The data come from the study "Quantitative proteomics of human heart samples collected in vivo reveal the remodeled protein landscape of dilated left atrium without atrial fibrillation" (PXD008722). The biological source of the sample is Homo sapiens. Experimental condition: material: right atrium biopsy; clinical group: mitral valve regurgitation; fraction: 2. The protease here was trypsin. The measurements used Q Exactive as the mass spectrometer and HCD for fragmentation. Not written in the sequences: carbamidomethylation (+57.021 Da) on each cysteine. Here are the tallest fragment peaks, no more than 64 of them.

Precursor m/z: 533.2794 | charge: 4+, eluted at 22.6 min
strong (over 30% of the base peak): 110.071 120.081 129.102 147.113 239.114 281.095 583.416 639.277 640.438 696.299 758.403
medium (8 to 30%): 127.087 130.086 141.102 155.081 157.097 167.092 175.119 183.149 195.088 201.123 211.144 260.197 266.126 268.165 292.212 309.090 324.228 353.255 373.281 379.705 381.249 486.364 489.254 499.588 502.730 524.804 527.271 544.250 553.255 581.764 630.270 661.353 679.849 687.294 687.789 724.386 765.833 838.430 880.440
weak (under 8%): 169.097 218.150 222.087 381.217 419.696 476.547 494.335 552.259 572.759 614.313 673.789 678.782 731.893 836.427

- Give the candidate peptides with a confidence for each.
  GAHTKHNEETGDNVGPLIIK - confident, 99%

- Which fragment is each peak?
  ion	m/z
y6	640.438
b13++	696.299
y1-H2O	129.102
b12++	639.277
y1	147.113
y5	583.416
Imm-H	110.071
internal HT	239.114
b13-NH3++	687.789
y1-NH3	130.086
y2	260.197
internal GPL	268.165
b13-H2O++	687.294
b10++	553.255
internal GPLI	381.249
internal PL	211.144
y5++	292.212
internal PLI	324.228
b11++	581.764
y3	373.281
b9++	502.730
b3	266.126
y4	486.364
b12-H2O++	630.270
internal PL-CO	183.149
internal GP	155.081
internal VG	157.097
b10-H2O++	544.250
b15-NH3++	765.833
internal GP-CO	127.087
b6-H2O	614.313
b11-H2O++	572.759

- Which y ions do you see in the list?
  y1, y2, y3, y4, y5 and y6.

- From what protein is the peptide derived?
  CDGSH iron-sulfur domain-containing protein 1 (CISD1, Q9NZ45), residues 85 to 104.

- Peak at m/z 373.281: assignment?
  mz=373.281; ion=y3; description=the last 3 residues (IIK), charge 1+